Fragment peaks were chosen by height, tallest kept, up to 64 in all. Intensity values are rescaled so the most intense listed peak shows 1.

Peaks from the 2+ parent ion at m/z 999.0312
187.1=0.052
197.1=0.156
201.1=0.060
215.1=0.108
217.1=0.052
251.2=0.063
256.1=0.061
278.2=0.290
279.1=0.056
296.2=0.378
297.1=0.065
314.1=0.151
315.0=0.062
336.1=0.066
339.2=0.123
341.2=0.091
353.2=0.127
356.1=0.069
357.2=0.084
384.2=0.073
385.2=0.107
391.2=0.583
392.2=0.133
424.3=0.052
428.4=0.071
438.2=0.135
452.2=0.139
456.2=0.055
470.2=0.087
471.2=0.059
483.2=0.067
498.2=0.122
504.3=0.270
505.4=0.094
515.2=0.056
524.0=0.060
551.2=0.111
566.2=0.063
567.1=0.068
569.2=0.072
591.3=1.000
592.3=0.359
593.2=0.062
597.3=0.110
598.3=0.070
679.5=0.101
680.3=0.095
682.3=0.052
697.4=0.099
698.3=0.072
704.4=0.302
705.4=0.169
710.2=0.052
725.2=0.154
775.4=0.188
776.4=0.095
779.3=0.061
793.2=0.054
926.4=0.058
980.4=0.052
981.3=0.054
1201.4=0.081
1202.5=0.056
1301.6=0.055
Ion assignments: 187.1 -> a2, 197.1 -> b2-H2O, 215.1 -> b2, 278.2 -> y2, 296.2 -> b3-H2O, 314.1 -> b3, 385.2 -> a4, 391.2 -> y3, 392.2 -> y3 iso1, 452.2 -> b5-H2O, 470.2 -> b5, 504.3 -> y4, 505.4 -> y4 iso1, 551.2 -> b6-H2O, 569.2 -> b6, 591.3 -> y5, 592.3 -> y5 iso1, 697.4 -> b8, 704.4 -> y6, 705.4 -> y6 iso1, 775.4 -> y7, 776.4 -> y7 iso1, 926.4 -> y8, 980.4 -> y9-NH3, 1201.4 -> y11, 1202.5 -> y11 iso1
First choice: ITVVGVGAVGM(+15.99)AC(+47.98)AISILMK - 0.90
Modifications: oxidation on M11 and trioxidation on C13
Molecular formula: C85H153N21O27S3
Calculated monoisotopic mass: 1996.0407 Da
Error: +3.6 ppm
Share of listed intensity explained: 65%
Bonds covered: 13 of 19
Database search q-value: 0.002
Source protein: L-lactate dehydrogenase A chain (LDHA, P00338)
Protein's organism: Homo sapiens
Observed mass: 1996.048 Da
Order taken from the database: I1-T2, V4-G5, G7-A8, G10-A12, M19-K20

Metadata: The sample originates from Homo sapiens. Conditions of this sample: material: skeletal muscle biopsy; clinical group: healthy (no neuromuscular disorder); extract: whole tissue protein lysate, tryptic digest. The digest was prepared with trypsin. Mass spectrometer: Orbitrap Fusion Lumos. Fragmentation method: HCD. Fragments were measured at unit resolution, so match them within 0.5 m/z.